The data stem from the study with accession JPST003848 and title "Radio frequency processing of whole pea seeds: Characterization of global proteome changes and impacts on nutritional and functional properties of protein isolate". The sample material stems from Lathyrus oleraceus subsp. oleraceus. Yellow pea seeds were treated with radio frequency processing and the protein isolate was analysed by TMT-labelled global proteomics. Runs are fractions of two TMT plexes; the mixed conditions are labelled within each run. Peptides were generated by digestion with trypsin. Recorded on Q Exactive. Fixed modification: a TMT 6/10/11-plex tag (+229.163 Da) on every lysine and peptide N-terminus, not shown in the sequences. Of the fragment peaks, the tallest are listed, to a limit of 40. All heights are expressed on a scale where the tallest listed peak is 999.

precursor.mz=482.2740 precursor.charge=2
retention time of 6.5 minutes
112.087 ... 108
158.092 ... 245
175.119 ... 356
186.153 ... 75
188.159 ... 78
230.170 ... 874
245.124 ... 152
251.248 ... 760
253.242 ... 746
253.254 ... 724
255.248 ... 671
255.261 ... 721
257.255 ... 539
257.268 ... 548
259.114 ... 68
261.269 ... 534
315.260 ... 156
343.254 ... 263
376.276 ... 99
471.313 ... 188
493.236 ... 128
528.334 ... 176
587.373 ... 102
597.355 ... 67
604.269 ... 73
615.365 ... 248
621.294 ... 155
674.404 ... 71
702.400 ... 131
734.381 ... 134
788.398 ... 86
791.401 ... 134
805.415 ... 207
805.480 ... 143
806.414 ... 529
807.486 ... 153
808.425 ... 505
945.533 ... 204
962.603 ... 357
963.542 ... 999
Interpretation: LQGSSSR
Conf.: 99%
Lower-ranked matches: none close
Mods: only the fixed ones; Elemental formula: C36[13C]4H71N12[15N]O14; Theoretical neutral mass: 962.5348 Da; Precursor mass error: -1.4 ppm; Intensity explained: 36%; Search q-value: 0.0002; Protein's organism: Pisum sativum
Labelled peaks: Imm-R-NH3 112.087 | y1-NH3 158.092 | y1 175.119 | intact tag 230.170 | y2-NH3 245.124 | a1 315.260 | b1 343.254 | b2 471.313 | y5 493.236 | b3 528.334 | a4 587.373 | b4-H2O 597.355 | y6-NH3 604.269 | b4 615.365 | y6 621.294 | a5 674.404 | b5 702.400 | precursor 963.542